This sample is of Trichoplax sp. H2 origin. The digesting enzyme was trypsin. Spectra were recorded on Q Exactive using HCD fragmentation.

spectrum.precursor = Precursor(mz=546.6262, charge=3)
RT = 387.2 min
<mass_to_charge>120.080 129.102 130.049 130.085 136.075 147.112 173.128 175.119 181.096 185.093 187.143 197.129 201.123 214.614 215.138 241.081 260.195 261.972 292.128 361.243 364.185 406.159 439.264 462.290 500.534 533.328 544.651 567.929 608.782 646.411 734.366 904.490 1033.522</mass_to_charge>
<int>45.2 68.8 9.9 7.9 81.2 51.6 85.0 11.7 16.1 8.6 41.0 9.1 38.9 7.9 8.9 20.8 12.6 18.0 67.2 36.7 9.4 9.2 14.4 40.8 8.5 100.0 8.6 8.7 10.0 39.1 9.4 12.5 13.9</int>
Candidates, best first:
- SLYQIEEELATTIK	very high, 99%
Share of listed intensity explained: 77%; Cleavages seen: 9 of 13; Measured neutral mass: 1636.857 Da; Order not shown by the fragments: S1-L2, Q4-E6
Labelled peaks: y1-18 (129.102), y1-17 (130.085), immonium Y (136.075), y1 (147.112), a2 (173.128), int. TI-28 (187.143), int. TI-18 (197.129), b2 (201.123), int. TI (215.138), y2 (260.195), int. YQ (292.128), y3 (361.243), b3 (364.185), y4 (462.290), y5 (533.328), y6 (646.411), b6 (734.366), y8 (904.490)